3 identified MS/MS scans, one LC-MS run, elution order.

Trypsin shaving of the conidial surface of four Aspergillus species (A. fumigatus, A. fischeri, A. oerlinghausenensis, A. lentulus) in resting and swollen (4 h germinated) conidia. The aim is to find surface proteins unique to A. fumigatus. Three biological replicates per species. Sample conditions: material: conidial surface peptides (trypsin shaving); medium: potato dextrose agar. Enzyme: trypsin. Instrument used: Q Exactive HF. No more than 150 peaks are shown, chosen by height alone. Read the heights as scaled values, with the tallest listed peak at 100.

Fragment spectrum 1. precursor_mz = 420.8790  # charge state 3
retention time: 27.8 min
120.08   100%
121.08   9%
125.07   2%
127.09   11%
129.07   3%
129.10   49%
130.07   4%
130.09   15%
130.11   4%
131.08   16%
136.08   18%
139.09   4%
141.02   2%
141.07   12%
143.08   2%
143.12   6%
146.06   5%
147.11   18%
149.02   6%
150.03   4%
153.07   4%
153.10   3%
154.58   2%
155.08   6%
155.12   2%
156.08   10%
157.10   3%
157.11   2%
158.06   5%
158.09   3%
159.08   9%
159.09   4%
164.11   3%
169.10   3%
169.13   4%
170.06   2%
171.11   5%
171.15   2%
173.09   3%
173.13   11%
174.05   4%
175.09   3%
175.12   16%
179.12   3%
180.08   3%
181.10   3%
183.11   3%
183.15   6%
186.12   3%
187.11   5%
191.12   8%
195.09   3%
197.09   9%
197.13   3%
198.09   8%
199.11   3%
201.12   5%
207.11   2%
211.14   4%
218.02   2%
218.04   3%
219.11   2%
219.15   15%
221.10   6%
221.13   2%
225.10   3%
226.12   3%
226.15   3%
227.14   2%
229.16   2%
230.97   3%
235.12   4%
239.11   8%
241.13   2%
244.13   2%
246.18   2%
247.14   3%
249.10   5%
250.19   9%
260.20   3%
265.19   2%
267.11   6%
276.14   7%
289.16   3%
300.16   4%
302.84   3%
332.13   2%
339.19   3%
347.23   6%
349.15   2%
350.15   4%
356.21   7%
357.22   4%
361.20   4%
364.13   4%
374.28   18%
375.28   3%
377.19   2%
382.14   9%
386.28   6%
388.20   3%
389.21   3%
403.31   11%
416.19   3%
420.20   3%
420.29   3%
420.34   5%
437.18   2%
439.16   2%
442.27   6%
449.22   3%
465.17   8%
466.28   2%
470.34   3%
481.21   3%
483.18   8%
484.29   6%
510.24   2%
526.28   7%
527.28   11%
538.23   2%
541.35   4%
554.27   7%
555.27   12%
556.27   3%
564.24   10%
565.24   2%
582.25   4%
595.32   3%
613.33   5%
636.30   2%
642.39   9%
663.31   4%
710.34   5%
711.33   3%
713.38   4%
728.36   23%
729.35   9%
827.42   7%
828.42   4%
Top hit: GTGAFVDEHTVK
Match probability: 99%
Mass error: +0.4 ppm
Explained intensity: 39%
Protein match: Dihydrolipoyl dehydrogenase (AFUA_2G02100, Q4WIE8)
Annotated peaks: 120.08 (immonium F), 121.08 (immonium F iso1), 129.10 (y1-H2O+), 130.09 (y1-NH3+), 130.11 (y1-H2O+ iso1), 131.08 (a2+), 141.07 (b2-H2O+), 147.11 (y1+), 159.08 (b2+), 198.09 (b3-H2O+), 229.16 (y2-NH3+), 246.18 (y2+), 276.14 (int GAF), 347.23 (y3+), 364.13 (int DEH-H2O), 382.14 (int DEH), 416.19 (b5-H2O+), 466.28 (y4-H2O+), 481.21 (int VDEH), 483.18 (int DEHT), 484.29 (y4+), 595.32 (y5-H2O+), 613.33 (y5+), 710.34 (y6-H2O+), 711.33 (y6-NH3+), 728.36 (y6+), 827.42 (y7+), 828.42 (y7+ iso1)

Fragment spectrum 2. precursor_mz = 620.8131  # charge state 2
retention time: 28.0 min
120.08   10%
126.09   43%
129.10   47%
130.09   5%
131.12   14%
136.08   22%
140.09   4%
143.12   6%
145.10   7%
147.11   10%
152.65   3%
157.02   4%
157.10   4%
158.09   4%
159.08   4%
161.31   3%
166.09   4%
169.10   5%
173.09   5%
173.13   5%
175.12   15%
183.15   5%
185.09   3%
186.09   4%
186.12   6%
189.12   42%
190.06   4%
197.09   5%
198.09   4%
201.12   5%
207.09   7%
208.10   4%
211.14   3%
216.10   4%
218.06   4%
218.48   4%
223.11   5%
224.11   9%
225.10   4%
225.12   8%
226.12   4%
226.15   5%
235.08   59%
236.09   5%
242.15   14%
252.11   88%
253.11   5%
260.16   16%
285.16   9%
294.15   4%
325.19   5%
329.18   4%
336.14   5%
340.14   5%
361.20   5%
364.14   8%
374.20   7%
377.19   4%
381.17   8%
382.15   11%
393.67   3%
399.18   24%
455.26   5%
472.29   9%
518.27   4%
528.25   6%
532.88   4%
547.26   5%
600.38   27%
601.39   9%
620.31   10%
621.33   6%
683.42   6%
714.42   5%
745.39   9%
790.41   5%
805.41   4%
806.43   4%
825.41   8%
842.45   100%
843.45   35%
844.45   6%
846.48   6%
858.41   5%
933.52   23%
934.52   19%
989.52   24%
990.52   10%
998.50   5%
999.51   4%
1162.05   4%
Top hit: NHFPGVAGQGTR
Match probability: 90%
Mass error: +0.6 ppm
Explained intensity: 50%
Annotated peaks: 120.08 (immonium F), 129.10 (int GV-CO), 157.10 (int GV), 158.09 (y1-NH3+), 159.08 (int GT), 175.12 (y1+), 186.09 (int GQ), 224.11 (a2+), 235.08 (b2-NH3+), 236.09 (b2-NH3+ iso1), 252.11 (b2+), 253.11 (b2+ iso1), 285.16 (int GVAG), 325.19 (int PGVA), 381.17 (b3-H2O+), 382.15 (b3-NH3+), 399.18 (b3+), 518.27 (y5+), 745.39 (y8+), 825.41 (y9-NH3+), 842.45 (y9+), 843.45 (y9+ iso1), 844.45 (y9+ iso2), 989.52 (y10+), 990.52 (y10+ iso1)

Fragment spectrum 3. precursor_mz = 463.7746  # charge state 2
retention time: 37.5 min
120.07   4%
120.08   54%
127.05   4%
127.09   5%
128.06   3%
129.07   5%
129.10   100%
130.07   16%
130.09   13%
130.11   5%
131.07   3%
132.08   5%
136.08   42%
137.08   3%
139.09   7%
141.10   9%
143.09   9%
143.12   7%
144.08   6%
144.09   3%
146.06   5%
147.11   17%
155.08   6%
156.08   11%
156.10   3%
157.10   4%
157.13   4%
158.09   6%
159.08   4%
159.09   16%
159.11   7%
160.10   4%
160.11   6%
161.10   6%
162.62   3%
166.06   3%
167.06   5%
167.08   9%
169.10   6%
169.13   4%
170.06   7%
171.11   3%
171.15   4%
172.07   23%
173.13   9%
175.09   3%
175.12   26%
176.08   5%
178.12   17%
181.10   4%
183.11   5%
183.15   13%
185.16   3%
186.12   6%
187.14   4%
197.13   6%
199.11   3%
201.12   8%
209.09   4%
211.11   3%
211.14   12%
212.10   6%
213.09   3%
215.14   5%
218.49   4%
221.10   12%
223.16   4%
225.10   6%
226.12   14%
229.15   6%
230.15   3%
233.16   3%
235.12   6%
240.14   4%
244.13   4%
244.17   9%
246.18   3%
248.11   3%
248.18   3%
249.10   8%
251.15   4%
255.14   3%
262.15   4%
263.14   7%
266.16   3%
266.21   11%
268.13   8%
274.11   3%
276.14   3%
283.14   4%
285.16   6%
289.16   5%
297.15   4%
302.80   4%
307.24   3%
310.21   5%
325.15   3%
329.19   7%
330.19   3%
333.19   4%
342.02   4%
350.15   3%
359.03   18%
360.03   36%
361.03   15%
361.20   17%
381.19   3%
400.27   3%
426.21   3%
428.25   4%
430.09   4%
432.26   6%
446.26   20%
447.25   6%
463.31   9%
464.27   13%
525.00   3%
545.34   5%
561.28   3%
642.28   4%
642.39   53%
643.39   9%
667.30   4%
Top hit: NGIPIVASR
Match probability: 99%
Mass error: +0.1 ppm
Explained intensity: 15%
Annotated peaks: 144.08 (a2+), 158.09 (y1-NH3+), 172.07 (b2+), 175.12 (y1+), 262.15 (y2+), 268.13 (b3-NH3+), 285.16 (b3+), 333.19 (y3+), 432.26 (y4+), 545.34 (y5+), 642.39 (y6+), 643.39 (y6+ iso1)